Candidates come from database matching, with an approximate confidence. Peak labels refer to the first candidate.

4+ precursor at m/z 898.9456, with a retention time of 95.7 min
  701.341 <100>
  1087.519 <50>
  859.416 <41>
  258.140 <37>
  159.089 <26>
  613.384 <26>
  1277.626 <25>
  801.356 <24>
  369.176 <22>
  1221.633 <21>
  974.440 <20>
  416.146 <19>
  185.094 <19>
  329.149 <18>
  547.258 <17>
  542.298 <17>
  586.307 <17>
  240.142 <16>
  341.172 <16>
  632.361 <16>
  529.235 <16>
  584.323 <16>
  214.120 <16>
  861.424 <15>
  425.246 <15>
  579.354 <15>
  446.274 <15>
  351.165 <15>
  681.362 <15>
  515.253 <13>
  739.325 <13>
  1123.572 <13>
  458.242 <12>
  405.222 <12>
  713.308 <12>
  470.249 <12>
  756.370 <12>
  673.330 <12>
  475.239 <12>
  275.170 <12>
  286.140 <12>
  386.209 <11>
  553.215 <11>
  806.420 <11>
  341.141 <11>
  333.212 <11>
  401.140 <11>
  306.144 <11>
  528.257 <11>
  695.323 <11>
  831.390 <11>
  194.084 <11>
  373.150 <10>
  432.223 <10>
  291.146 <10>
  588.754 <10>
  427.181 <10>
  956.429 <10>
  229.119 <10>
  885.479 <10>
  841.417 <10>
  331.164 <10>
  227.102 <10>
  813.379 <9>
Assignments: y2 = 275.170 | y4 = 475.239 | y6 = 701.341 | y8 = 859.416 | y9 = 974.440 | y10 = 1087.519 | b5 = 515.253 | b6 = 586.307 | b14 = 1277.626 | y2-NH3 = 258.140 | y3-H2O = 386.209 | y4-H2O²⁺ = 229.119 | y8-H2O = 841.417 | y9-H2O = 956.429 | b7-H2O = 681.362 | internal GEV = 286.140 | internal WGE = 373.150 | internal PEAE = 427.181 | imm(W) = 159.089
Putative IDs: {"GATWVALHNGGGVGWGEVINGGFGLVLDGTPEAEQK": 0.60}

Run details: The sample was obtained from Rattus norvegicus. Conditions of this sample: strain: Sprague-Dawley; material: liver tissue. Digested with trypsin. Instrument for these spectra: impact II.